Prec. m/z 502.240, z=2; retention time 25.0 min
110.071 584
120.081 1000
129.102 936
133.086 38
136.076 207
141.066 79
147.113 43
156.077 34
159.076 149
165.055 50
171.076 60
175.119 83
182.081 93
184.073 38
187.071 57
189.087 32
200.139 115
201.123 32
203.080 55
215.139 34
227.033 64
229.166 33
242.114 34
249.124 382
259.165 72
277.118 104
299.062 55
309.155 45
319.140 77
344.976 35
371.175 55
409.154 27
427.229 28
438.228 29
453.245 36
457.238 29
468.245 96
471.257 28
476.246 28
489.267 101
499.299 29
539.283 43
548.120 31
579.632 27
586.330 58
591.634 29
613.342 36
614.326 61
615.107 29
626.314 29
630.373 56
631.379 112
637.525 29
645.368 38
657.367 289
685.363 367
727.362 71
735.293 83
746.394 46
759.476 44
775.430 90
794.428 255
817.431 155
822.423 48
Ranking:
1. FETSAKTGY (0.99)
PTMs: none
Theoretical neutral mass: 1002.4658 Da
Share of listed intensity explained: 28%
Cleavages seen: 5 of 8
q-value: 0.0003
Protein: Ras-related protein Rab-20 (RAB20, Q9NX57)
Residues: 180-188
Protein's organism: Homo sapiens
Measured neutral mass: 1002.465 Da
Order not fixed by the main ion series: F1-E2, K6-G8
Identified fragments:
y(1) +Y	182.081
y(4) +KTG	468.245
y(5) +A	539.283
y(6) +S	626.314
y(7) +T	727.362
b(2) +FE	277.118
a(2)	249.124
imm F	120.081
imm Y	136.076
Apparently also in the isolation window: GEASRLAHY [z=2] - b(2) 187.071, y(2) 319.140, b(6) 614.326, b(7) 685.363, y(6) 746.394, y(7) 817.431, b(8) 822.423

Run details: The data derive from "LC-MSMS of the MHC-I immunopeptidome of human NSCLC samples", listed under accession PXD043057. The analysed material came from Homo sapiens. Sample conditions: material: lung tumor tissue; clinical group: non-small cell lung carcinoma; extract: MHC class I immunoprecipitation (W6/32), eluted peptides. The workflow contained no protease digestion step. Which instrument? orbitrap.